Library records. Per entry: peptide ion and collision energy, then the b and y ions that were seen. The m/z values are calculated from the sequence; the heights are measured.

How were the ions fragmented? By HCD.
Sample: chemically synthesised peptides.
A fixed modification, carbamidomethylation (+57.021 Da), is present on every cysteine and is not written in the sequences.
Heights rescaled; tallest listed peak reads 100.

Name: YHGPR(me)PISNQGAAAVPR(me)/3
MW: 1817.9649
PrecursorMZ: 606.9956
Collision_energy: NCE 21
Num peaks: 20
286.19 2 y(2)
301.13 37 b(2)
358.15 3 b(3)
385.26 3 y(3)
392.23 2 y(8)^2
418.23 3 b(7)^2
456.29 10 y(4)
518.77 3 b(9)^2
527.33 20 y(5)
582.80 39 b(10)^2
598.37 8 y(6)
611.31 24 b(11)^2
646.83 40 b(12)^2
655.39 24 y(7)
682.35 18 b(13)^2
717.87 8 b(14)^2
731.42 14 y(14)^2
759.93 100 y(15)^2
767.40 3 b(15)^2
1036.53 3 b(9)

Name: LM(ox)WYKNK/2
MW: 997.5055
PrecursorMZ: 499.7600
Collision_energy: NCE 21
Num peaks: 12
147.11 11 y(1)
261.13 67 b(2)
261.16 15 y(2)
369.70 5 y(5)^2
389.25 9 y(3)
443.22 49 y(6)^2
447.21 11 b(3)
552.31 19 y(4)
610.27 6 b(4)
738.39 100 y(5)
852.41 7 b(6)
885.43 7 y(6)

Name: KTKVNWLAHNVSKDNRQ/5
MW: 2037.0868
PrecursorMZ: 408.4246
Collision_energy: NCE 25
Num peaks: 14
360.21 22 b(9)^3
366.52 22 y(9)^3
374.19 33 y(6)^2
390.20 11 y(10)^3
398.22 22 b(10)^3
417.22 22 y(3)
423.73 33 y(7)^2
427.89 22 y(11)^3
480.75 100 y(8)^2
489.92 11 y(12)^3
532.25 11 y(4)
549.28 11 y(9)^2
560.96 11 y(14)^3
584.79 22 y(10)^2

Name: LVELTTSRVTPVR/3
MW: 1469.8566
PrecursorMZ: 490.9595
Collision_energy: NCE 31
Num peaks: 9
175.12 4 y(1)
213.16 9 b(2)
342.20 2 b(3)
371.24 1 y(3)
458.27 3 y(8)^2
508.80 10 y(9)^2
565.34 19 y(10)^2
629.86 100 y(11)^2
679.39 18 y(12)^2

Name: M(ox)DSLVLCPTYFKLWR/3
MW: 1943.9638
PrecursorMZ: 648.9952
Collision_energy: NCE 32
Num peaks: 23
175.12 21 y(1)
263.07 53 b(2)
350.10 22 b(3)
361.20 7 y(2)
463.19 8 b(4)
474.28 12 y(3)
507.28 5 y(7)^2
555.81 65 y(8)^2
562.25 7 b(5)
602.38 14 y(4)
635.82 65 y(9)^2
675.34 4 b(6)
692.37 33 y(10)^2
741.90 31 y(11)^2
749.45 28 y(5)
798.44 9 y(12)^2
841.96 9 y(13)^2
899.47 5 y(14)^2
912.51 20 y(6)
1013.56 15 y(7)
1110.61 100 y(8)
1270.64 27 y(9)
1383.72 16 y(10)

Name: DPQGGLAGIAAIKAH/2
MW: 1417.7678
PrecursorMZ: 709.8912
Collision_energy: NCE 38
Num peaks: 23
156.08 100 y(1)
213.09 27 b(2)
227.11 61 y(2)
341.15 22 b(3)
355.21 69 y(3)
398.17 13 b(4)
455.19 32 b(5)
468.29 23 y(4)
539.33 16 y(5)
568.27 17 b(6)
610.37 22 y(6)
639.31 9 b(7)
652.38 4 y(14)^2
696.33 7 b(8)
723.45 4 y(7)
780.47 18 y(8)
851.51 15 y(9)
880.45 3 b(10)
951.49 3 b(11)
964.59 3 y(10)
1021.62 5 y(11)
1078.64 16 y(12)
1206.70 2 y(13)